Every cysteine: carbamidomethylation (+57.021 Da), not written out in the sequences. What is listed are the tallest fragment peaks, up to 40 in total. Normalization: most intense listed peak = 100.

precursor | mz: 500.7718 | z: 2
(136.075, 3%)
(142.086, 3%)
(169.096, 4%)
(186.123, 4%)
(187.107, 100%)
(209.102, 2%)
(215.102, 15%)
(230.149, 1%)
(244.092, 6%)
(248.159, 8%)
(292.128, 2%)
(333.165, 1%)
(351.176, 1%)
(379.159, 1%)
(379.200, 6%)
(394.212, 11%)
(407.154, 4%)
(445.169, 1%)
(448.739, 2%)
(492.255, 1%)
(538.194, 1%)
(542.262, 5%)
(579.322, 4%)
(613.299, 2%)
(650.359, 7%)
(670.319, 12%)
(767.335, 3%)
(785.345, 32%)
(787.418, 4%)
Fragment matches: 579.32 (y5) | 650.36 (y6) | 787.42 (y7) | 394.21 (y7^2+) | 351.18 (b3) | 333.17 (b3-18) | 186.12 (a2) | 492.26 (p-17^2+)
Best hit: NVHASLFGR
Certainty: strong, 90%
Next best: none
Mass error: +4.0 ppm
Share of listed intensity explained: 13%
Backbone bonds with an ion: 3 of 8
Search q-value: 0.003
Source protein: Fatty acid synthase (MSMEI_4637, I7GCU8)
Another precursor seems to contribute: DVDGAYMTK, 2+, precursor 500.23. Ions: 215.10 (b2) | 248.16 (y2) | 379.20 (y3) | 542.26 (y4) | 613.30 (y5) | 670.32 (y6) | 785.35 (y7)

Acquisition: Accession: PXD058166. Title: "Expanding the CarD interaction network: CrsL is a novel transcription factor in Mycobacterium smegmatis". Sample source (organism): Mycolicibacterium smegmatis. Sample details: material: cells; genotype: CarD-FLAG; treatment: anhydrotetracycline induction; dose: 1 ng/mL anhydrotetracycline; time: exponential phase (6 h); medium: Middlebrook 7H9 with 0.2% glycerol and 0.05% Tween 80; extract: anti-FLAG immunoprecipitation eluate. The proteins underwent trypsin digestion. MS instrument: Orbitrap Fusion Lumos | fragmentation: HCD.